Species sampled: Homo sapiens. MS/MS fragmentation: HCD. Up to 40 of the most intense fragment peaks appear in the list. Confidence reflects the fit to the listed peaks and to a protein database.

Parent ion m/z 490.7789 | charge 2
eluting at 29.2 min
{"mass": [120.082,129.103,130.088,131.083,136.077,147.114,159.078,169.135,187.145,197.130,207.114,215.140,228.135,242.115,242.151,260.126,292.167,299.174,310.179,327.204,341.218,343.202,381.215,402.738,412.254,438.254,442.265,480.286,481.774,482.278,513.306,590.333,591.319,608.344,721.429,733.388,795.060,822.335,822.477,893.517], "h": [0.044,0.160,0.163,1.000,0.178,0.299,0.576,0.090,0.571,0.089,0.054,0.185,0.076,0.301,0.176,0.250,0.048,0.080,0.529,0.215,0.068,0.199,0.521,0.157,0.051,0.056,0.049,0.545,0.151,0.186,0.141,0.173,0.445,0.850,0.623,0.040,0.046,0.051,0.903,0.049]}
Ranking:
#1 SATLQVAYK [firm]
Mods: none | Calculated mass: 979.5338 Da | Intensity explained: 88% | Bonds covered: 8 of 8 | Protein's organism: Homo sapiens | Precursor neutral mass: 979.543 Da
Fragment ions:
mz,ion
129.103,y1-H2O
130.088,y1-NH3
131.083,a2
136.077,Imm-Y
147.114,y1
159.078,b2
187.145,internal-TL-CO
197.130,internal-TL-H2O
215.140,internal-TL
228.135,internal-QV
242.115,b3-H2O
242.151,internal-LQ
260.126,b3
292.167,y2-H2O
299.174,internal-QVA
310.179,y2
343.202,internal-TLQ
381.215,y3
402.738,y7-H2O++
438.254,y8-H2O++
480.286,y4
481.774,precursor-H2O++
591.319,y5-NH3
608.344,y5
721.429,y6
822.477,y7
893.517,y8